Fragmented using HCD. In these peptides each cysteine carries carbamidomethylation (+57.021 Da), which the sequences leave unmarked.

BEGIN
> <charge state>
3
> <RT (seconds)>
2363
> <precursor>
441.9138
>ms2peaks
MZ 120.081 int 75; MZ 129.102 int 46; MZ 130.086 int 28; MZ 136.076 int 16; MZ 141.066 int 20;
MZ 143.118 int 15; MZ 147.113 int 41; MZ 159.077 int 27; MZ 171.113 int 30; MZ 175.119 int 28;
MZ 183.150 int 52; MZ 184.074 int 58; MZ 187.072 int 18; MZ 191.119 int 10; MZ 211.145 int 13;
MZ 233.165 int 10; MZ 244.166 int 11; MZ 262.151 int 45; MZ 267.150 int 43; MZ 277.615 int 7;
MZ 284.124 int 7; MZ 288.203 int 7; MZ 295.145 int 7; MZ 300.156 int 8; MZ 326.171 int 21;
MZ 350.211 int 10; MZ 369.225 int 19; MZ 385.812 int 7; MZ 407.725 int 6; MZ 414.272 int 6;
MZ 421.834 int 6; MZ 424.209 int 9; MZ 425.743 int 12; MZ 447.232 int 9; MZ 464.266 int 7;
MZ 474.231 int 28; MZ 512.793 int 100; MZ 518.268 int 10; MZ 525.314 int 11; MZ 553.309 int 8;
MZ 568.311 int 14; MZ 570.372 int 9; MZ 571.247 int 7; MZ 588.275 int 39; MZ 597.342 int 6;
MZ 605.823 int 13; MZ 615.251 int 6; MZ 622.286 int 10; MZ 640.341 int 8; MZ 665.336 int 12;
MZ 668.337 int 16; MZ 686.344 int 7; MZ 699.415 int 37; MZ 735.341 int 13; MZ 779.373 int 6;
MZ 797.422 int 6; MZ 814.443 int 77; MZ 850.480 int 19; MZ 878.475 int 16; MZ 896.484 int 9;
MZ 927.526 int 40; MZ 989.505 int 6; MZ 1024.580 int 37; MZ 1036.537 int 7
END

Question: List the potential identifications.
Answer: IGEPIDERGPIK 99%

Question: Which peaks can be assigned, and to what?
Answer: 147.113 y1; 414.272 y4; 570.372 y5; 699.415 y6; 350.211 y6++; 814.443 y7; 407.725 y7++; 927.526 y8; 464.266 y8++; 1024.580 y9; 512.793 y9++; 605.823 y11++; 171.113 b2; 300.156 b3; 129.102 y1-H2O; 130.086 y1-NH3; 797.422 y7-NH3; 568.311 y10-H2O++; 143.118 a2; 284.124 internal GEP; 326.171 internal PID; 668.337 internal PIDERG

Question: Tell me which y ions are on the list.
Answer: y1, y4, y5, y6, y7, y8, y9 and y11.